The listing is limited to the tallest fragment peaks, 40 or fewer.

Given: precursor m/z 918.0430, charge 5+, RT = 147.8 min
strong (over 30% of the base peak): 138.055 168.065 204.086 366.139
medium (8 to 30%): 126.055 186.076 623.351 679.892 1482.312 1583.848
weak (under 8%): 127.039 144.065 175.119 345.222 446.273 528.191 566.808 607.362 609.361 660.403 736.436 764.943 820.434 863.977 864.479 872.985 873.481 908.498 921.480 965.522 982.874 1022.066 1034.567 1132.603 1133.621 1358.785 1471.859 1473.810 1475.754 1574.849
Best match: LSLHRPALEDLLLGSEAN(+1622.58)LTC(+57.02)TLTGLR
Conf.: probable
Molecular formula: C190H321N41O86S; Calculated mass: 4585.1726 Da; Bonds covered: 15 of 26; Order not fixed by the main ion series: L1-R5, P6-D10, S15-E16, T22-L23, G25-L26
Fragment annotation: 175.119 = y1, 345.222 = y3, 446.273 = y4, 660.403 = y6, 820.434 = y7, 921.480 = y8, 1034.567 = y9, 607.362 = b5, 1132.603 = b10, 566.808 = b10(2+), 623.351 = b11(2+), 1358.785 = b12, 679.892 = b12(2+), 1471.859 = b13, 736.436 = b13(2+), 764.943 = b14(2+), 872.985 = b16(2+), 908.498 = b17(2+), 965.522 = b18(2+), 1022.066 = b19(2+), 863.977 = b16-H2O(2+), 864.479 = b16-NH3(2+), 138.055 = oxonium HexNAc fragment, 144.065 = oxonium HexNAc fragment, 168.065 = oxonium HexNAc-2H2O, 186.076 = oxonium HexNAc-H2O, 204.086 = oxonium HexNAc, 366.139 = oxonium HexHexNAc, 528.191 = oxonium Hex2HexNAc, 1482.312 = Y0(2+), 1583.848 = Y1(2+), 873.481 = b16(2+) iso1

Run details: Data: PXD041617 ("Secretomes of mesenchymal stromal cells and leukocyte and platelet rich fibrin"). This sample is of Homo sapiens origin. Conditioned media (48 h supplement-free culture or L-PRF), 3 kDa ultrafiltration, BCA assay, 10 µg protein trypsin digested; 0.5 µg peptides on Ultimate 3000 nano-LC with Orbitrap Exploris 480, label-free quantitation. Sample conditions: material: L-PRF conditioned medium; extract: conditioned medium, 3 kDa ultrafiltration. Proteins were subjected to digestion with trypsin. These are HCD spectra.